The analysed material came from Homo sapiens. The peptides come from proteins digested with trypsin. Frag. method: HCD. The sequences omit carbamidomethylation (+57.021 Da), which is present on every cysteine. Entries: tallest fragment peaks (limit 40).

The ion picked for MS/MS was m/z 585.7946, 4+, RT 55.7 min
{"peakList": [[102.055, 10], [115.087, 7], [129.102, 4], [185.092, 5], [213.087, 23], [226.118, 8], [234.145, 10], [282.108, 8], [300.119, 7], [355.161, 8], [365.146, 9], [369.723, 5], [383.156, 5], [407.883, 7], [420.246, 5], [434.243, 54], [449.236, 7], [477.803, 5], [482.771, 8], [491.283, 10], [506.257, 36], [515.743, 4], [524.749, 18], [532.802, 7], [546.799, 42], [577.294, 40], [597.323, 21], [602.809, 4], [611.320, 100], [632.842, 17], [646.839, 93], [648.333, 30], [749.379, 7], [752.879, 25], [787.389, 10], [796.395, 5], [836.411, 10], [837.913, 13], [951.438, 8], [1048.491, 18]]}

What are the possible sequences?
RSRVAPAEPQEAPDSTAAGGSASK
Assignment confidence: 99%

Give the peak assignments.
234.145 y2 +SK, 449.236 y5 +GSA, 506.257 y6 +G, 577.294 y7 +A, 648.333 y8 +A, 749.379 y9 +T, 836.411 y10 +S, 951.438 y11 +D, 1048.491 y12 +P, 524.749 y12++, 369.723 b7++, 434.243 b8++ +E, 482.771 b9++ +P, 546.799 b10++ +Q, 611.320 b11++ +E, 407.883 b11+++, 646.839 b12++ +A, 752.879 b14++ +PD, 796.395 b15++ +S, 129.102 y1-H2O, 515.743 y12-H2O++, 602.809 b11-NH3++, 787.389 b15-H2O++, 837.913 b16-H2O++, 185.092 internal-PD-CO, 213.087 internal-PD, 226.118 internal-PQ, 282.108 internal-PDS-H2O, 300.119 internal-PDS, 355.161 internal-EPQ, 102.055 imm E

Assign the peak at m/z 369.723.
m/z 369.723 = b7++; the first 7 residues (RSRVAPA), charge 2+.

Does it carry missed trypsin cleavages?
missed=2; after R1 and R3.

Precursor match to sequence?
We calculate m/z 585.7939, so the error is +1.2 ppm.

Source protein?
Triokinase/FMN cyclase (TKFC, Q3LXA3), residues 349 to 372.